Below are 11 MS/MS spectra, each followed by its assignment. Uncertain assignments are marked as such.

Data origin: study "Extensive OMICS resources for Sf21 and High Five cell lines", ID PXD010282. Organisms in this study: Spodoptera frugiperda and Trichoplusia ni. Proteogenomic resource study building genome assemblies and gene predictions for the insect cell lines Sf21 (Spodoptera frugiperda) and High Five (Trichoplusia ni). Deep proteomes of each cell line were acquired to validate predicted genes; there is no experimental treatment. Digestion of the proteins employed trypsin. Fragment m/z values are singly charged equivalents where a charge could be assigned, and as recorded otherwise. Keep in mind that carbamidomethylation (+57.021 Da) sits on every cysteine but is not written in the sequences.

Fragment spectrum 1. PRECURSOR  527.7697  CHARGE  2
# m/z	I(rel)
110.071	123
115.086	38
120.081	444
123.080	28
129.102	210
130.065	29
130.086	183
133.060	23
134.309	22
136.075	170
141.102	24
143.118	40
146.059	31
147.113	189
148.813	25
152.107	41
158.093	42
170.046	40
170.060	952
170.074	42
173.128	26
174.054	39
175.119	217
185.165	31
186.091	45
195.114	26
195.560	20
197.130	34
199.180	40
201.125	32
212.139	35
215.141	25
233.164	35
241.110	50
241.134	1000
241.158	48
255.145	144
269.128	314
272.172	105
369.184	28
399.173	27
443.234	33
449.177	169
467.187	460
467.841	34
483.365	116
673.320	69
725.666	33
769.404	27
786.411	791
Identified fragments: no ion series assigned
ID: unknown

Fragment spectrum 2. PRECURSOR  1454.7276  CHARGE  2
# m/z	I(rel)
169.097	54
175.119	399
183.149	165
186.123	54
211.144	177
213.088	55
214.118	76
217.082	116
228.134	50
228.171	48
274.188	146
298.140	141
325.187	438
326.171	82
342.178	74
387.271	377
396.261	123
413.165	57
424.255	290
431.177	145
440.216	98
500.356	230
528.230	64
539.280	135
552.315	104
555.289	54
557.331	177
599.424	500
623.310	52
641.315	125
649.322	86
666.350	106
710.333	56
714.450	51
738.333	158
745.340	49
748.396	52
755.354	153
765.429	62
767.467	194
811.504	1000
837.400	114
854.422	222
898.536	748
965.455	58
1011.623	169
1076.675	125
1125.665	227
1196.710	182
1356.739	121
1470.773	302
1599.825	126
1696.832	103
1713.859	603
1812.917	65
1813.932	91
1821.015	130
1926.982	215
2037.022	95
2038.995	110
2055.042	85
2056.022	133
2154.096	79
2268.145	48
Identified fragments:
y7 811.50
y8 898.54
y15 1713.86
y5 599.42
int. PLN 325.19
y1 175.12
y3 387.27
y13 1470.77
int. PLNV 424.26
y4 500.36
y10 1125.67
b8 854.42
y17 1926.98
y11 1196.71
int. PL 211.14
y9 1011.62
int. PL-CO 183.15
b7-NH3 738.33
b7 755.35
y2 274.19
b4 431.18
b3-H2O 298.14
y14 1599.83
b6 641.32
y12 1356.74
b2 217.08
b8-NH3 837.40
int. PLNVQ 552.32
y15-NH3 1696.83
int. DPLN 440.22
y18-H2O 2037.02
y16 M+1 1813.93
y18 2055.04
int. DPL 326.17
y19 2154.10
int. NV 214.12
int. NVQ 342.18
y16 1812.92
b5 528.23
b9-NH3 965.46
b4-H2O 413.17
int. DP 213.09
int. NV-CO 186.12
b6-H2O 623.31
y6 714.45
int. LN 228.13
y20 2268.15
ID: TDVDPLNVQNVNENCANLSPDVILVR
P(correct): 99%
Runners-up: none in contention
Precursor error: +0.3 ppm
Matched intensity: 84%

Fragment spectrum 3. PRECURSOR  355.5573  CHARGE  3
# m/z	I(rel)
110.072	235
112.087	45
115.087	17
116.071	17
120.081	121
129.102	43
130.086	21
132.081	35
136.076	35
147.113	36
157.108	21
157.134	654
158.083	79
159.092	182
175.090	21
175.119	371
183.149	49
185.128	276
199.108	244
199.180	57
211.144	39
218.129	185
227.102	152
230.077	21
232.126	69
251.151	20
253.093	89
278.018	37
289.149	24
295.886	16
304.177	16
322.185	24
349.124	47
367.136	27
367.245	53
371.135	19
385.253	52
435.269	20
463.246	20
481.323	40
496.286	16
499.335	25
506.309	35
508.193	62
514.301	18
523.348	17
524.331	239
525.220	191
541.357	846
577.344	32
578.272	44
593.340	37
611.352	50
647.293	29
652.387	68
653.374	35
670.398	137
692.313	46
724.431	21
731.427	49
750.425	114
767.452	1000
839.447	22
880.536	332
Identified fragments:
y6 767.45
y4 541.36
a2 157.13
y1 175.12
y7 880.54
b2 185.13
int. PE-CO 199.11
y4-NH3 524.33
int. PE 227.10
y5 670.40
y6-NH3 750.43
y5-H2O 652.39
int. PLR 367.25
int. LP-CO 183.15
imm R-NH3 112.09
int. LP 211.14
int. PEPLR 593.34
y5-NH3 653.37
y1-H2O 157.11
y4-H2O 523.35
int. EPLR 496.29
ID: ALLPEPLRR
P(correct): 95%
Runners-up: none in contention
Precursor error: -0.1 ppm
Matched intensity: 68%

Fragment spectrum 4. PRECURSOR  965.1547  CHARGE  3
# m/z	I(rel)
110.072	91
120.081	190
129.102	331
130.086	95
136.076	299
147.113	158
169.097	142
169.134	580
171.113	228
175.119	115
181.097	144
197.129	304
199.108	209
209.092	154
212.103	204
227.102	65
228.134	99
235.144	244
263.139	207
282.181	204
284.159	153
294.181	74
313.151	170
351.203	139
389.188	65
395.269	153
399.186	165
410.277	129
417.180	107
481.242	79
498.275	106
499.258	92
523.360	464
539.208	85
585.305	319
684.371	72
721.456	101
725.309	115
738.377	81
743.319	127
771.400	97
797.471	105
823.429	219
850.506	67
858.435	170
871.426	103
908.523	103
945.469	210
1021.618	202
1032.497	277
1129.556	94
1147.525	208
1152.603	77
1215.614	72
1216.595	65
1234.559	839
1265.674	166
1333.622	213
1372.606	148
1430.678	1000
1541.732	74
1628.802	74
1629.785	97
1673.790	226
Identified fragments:
y14 1430.68
y12 1234.56
int. PV-CO 169.13
y1-H2O 129.10
y5 585.31
int. PV 197.13
y10 1032.50
int. PT-CO 171.11
y13 1333.62
y9 945.47
int. PT 199.11
y11 1147.53
int. PN 212.10
int. PAL 282.18
imm F 120.08
y8 858.44
int. PNT 313.15
b12 1265.67
int. PVSD 399.19
y1 147.11
int. PALL 395.27
int. PVS 284.16
int. PT-H2O 181.10
int. PA 169.10
y3 351.20
int. KPAL 410.28
b7 743.32
b7-H2O 725.31
y4 498.28
b8 871.43
y7 771.40
y1-NH3 130.09
b5-H2O 539.21
y4-NH3 481.24
b11 1152.60
y2 294.18
y6 684.37
ID: EDPNTSVKPALLPTPVSDSSSSVSFGFK
P(correct): 99%
Runners-up: none in contention
Precursor error: +1.0 ppm
Matched intensity: 68%

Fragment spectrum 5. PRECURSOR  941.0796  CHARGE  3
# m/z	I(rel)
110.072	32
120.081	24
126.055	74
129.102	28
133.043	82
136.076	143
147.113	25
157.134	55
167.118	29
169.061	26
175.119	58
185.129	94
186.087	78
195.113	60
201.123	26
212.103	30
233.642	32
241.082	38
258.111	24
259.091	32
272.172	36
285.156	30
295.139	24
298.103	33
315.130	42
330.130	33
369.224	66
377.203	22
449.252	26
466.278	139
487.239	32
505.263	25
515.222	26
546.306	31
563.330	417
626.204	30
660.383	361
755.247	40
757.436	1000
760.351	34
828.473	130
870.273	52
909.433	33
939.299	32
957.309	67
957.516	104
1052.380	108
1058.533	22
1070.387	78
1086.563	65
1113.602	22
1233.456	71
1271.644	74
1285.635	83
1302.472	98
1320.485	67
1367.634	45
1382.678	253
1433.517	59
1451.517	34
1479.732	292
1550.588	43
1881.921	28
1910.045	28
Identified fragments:
y7 757.44
y5 563.33
y6 660.38
imm Y 136.08
y4 466.28
y8 828.47
b9-H2O 1052.38
y9 957.52
b11-H2O 1302.47
int. GQ 186.09
b9 1070.39
y12 1271.64
b10 1233.46
b8 957.31
b11 1320.49
y3 369.22
y10 1086.56
int. PP 195.11
b12-H2O 1433.52
y1 175.12
b7 870.27
b13 1550.59
int. GQE 315.13
b6 755.25
int. EE-H2O 241.08
y2 272.17
b12 1451.52
int. EEA 330.13
imm H 110.07
b8-H2O 939.30
y4++ 233.64
int. EE 259.09
y5-NH3 546.31
int. VGQ 285.16
b5 626.20
int. PP-CO 167.12
y4-NH3 449.25
int. SI 201.12
int. QE 258.11
ID: DEDEHEDSIYSMVGQEEAPPPPPPR
P(correct): 99%
Runners-up: none in contention
Precursor error: -0.5 ppm
Matched intensity: 73%

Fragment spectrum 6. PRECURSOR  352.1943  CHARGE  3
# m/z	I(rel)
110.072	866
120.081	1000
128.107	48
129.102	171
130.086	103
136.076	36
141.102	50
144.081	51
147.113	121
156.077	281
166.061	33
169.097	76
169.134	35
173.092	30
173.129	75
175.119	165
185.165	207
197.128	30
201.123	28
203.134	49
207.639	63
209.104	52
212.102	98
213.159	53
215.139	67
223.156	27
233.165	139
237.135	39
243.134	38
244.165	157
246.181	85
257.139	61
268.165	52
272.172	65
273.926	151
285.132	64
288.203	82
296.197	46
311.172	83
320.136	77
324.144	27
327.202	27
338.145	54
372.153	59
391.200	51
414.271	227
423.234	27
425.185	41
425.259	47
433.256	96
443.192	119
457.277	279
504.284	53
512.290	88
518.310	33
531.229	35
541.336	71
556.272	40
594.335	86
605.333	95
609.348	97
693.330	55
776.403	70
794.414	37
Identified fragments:
imm F 120.08
imm H 110.07
y4 457.28
y1-H2O 129.10
a2 233.17
y1 147.11
y1-NH3 130.09
int. PN 212.10
y5 594.34
y2 246.18
int. PNV 311.17
int. EAH-H2O 320.14
y7-H2O 776.40
int. IE-CO 215.14
int. EAH 338.15
int. AH 209.10
int. IE 243.13
y7 794.41
ID: FIEAHPNVK
P(correct): 85%
Runners-up: none in contention
Precursor error: +0.3 ppm
Matched intensity: 51%

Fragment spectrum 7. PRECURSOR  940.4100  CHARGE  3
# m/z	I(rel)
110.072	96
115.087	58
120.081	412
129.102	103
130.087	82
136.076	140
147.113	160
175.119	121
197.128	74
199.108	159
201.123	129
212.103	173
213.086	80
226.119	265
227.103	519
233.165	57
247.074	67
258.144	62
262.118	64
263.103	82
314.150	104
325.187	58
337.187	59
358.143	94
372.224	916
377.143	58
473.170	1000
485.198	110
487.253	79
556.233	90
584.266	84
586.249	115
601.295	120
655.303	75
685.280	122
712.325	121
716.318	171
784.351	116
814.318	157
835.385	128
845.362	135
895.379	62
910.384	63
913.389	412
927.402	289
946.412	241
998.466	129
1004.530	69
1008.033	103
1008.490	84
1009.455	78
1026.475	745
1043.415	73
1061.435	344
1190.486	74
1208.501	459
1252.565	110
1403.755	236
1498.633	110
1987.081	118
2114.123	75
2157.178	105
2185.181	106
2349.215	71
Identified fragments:
int. PEMD 473.17
y3 372.22
b10 1026.48
int. PE 227.10
y10 1208.50
b9 913.39
imm F 120.08
y9 1061.44
int. PQ 226.12
y8 946.41
y6 716.32
y1 147.11
int. PE-CO 199.11
y7 845.36
y5 601.30
b8 784.35
int. PEMDI 586.25
b12 1252.57
int. PGSNE 485.20
b14 1498.63
y1-H2O 129.10
int. PEM 358.14
int. PGSNEA 556.23
b6 584.27
y1-NH3 130.09
int. FD 263.10
int. DP 213.09
y4 487.25
b10-NH3 1009.46
b7 655.30
b2 197.13
y10-H2O 1190.49
y9-H2O 1043.42
int. MD 247.07
y2-NH3 258.14
b9-H2O 895.38
ID: VPGSNEAEELPEMDIFDTEDNDPQK
P(correct): 99%
Runners-up: none in contention
Precursor error: -1.6 ppm
Matched intensity: 72%

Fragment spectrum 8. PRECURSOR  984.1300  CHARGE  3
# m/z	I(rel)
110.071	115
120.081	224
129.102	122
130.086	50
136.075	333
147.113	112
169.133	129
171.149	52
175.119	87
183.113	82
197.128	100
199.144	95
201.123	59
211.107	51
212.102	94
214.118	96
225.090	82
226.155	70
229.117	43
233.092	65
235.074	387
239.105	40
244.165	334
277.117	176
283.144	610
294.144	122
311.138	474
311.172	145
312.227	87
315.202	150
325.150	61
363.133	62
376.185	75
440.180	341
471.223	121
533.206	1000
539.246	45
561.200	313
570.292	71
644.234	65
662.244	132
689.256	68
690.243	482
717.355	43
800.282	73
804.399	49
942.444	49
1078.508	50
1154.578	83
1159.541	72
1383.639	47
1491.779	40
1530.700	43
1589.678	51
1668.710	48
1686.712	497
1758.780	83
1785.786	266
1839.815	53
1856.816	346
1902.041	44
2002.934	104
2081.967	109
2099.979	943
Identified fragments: no ion series assigned
ID: unassigned

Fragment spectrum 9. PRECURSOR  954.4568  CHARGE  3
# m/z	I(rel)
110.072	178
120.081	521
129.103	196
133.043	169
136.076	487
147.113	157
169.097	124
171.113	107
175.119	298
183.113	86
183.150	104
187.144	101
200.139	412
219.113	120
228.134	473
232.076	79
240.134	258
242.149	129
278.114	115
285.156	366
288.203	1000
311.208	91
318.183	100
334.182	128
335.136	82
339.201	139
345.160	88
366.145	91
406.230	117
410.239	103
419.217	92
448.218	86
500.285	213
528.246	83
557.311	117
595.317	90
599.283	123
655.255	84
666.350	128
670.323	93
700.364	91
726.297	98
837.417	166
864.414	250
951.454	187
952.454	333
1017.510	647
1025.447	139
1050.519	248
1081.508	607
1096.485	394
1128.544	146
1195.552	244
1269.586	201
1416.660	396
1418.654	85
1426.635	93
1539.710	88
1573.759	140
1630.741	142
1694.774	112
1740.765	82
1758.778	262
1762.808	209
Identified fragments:
y2 288.20
y9-CH4SO 1017.51
y9 1081.51
b12 1096.49
y1 175.12
b13 1195.55
y4 500.29
imm H 110.07
imm C(cam) 133.04
y7 837.42
int. LQP 339.20
b11 1025.45
b8 726.30
b15 1426.64
y7++ 419.22
y6 700.36
b16 1539.71
int. CAL 345.16
b7 655.26
ID: GSAACAHAALDAVCALLQPM(+15.99)HAEPDLR
P(correct): 99%
Runners-up: none in contention
Precursor error: +2.3 ppm
Matched intensity: 37%

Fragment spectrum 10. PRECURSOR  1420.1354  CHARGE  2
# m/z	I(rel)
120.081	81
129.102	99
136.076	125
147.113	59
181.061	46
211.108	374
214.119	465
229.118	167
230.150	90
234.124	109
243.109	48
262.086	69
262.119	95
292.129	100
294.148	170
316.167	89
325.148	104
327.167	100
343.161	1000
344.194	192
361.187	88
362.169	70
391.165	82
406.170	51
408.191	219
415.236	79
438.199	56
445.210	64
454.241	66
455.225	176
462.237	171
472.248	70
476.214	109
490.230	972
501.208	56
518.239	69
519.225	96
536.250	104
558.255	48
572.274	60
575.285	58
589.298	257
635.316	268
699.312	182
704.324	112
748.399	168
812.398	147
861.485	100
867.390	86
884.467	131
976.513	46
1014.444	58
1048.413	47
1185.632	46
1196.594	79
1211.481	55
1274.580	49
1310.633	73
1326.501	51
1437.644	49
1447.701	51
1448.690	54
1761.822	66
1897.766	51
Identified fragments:
b3 343.16
b4 490.23
int. VN 214.12
b2-H2O 211.11
y5-CH4SO 635.32
b5 589.30
y3 408.19
y3-CH4SO 344.19
y5 699.31
a4 462.24
y2 294.15
y6-CH4SO 748.40
b2 229.12
y6 812.40
imm Y 136.08
b6 704.32
int. NF-CO 234.12
int. NFVD 476.21
y4 536.25
b3-H2O 325.15
y7-CH4SO 861.49
int. YQ 292.13
y1-H2O 129.10
y4-NH3 519.23
int. NF 262.12
y2-CH4SO 230.15
int. VNF 361.19
b7 867.39
y3-NH3 391.17
imm F 120.08
y10-CH4SO 1196.59
y11-CH4SO 1310.63
y4-CH4SO 472.25
int. FVD 362.17
int. NM(+15.99) 262.09
y4-H2O 518.24
y15-CH4SO 1761.82
b5-NH3 572.27
y1 147.11
int. YQN 406.17
y12-CH4SO 1447.70
b16-NH3 1897.77
int. QN 243.11
y8-CH4SO 976.51
ID: (+42.01)-SVNFVDYFANEHNGYDILYQNM(+15.99)K
P(correct): 99%
Runners-up: none in contention
Precursor error: -1.2 ppm
Matched intensity: 84%

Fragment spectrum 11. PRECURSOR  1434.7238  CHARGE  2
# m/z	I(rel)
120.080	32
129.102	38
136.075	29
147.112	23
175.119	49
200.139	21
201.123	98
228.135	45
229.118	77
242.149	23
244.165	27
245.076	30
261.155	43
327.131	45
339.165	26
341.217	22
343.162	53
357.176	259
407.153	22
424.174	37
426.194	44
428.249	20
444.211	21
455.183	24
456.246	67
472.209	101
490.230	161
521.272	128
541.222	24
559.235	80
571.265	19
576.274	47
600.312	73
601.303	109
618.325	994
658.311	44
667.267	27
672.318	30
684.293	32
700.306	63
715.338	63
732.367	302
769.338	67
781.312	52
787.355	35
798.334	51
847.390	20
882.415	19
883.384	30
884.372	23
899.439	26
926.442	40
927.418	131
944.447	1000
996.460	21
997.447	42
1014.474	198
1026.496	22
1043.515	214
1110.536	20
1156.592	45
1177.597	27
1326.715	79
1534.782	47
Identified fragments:
y8 944.45
y5 618.33
y6 732.37
b3 357.18
y9 1043.52
b9 1014.47
y8-NH3 927.42
y4 521.27
y5-NH3 601.30
a2 201.12
y12 1326.72
b2 229.12
b4 456.25
b7-H2O 769.34
b6 700.31
y6-NH3 715.34
int. QVD 343.16
int. QV 228.14
int. PDN 327.13
y10 1156.59
y2 261.16
b9-NH3 997.45
y8-H2O 926.44
y1-H2O 129.10
b7 787.36
a6 672.32
b8-H2O 883.38
int. DE 245.08
imm Y 136.08
b3-H2O 339.17
int. IQ 242.15
y1 147.11
b8-NH3 884.37
int. IQV 341.22
y9-NH3 1026.50
b9-H2O 996.46
int. ESNI 444.21
int. QV-CO 200.14
b10-NH3 1110.54
y7 847.39
a4 428.25
b5 571.27
ID: DIQVDESNILTWQGLIVPDNPPYNK
P(correct): 99%
Runners-up: none in contention
Precursor error: -0.4 ppm
Matched intensity: 82%